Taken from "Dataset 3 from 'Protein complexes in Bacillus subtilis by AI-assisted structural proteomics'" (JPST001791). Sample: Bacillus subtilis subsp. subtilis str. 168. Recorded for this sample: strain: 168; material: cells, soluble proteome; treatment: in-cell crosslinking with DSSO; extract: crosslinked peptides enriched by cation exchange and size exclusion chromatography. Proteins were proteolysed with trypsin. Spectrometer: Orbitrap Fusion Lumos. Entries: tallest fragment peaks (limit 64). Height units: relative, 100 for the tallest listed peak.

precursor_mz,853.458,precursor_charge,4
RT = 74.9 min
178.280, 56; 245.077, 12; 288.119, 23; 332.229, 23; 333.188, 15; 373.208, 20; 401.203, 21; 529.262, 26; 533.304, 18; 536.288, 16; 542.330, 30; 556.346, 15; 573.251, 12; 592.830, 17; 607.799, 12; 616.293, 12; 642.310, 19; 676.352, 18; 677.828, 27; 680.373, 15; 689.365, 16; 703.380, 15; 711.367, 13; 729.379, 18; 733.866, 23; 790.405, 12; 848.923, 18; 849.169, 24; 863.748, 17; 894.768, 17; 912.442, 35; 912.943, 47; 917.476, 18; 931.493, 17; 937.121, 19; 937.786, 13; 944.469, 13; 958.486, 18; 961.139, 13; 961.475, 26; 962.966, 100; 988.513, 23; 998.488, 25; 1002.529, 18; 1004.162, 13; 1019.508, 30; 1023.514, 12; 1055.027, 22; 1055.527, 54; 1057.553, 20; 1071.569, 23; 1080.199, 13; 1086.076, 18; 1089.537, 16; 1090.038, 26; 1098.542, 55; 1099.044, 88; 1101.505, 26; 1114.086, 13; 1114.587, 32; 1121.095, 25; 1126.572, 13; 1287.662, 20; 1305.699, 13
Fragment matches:
958.486	y8
1071.569	y9
536.288	y9^2+
592.830	y10^2+
1114.086	b21^2+
1114.587	b21^2+ iso1
Call: LTPIGRGQM[Oxidation]GAGTVHHIAWRAILEDSIIPER
Probability: 0.60
Other contenders: nothing close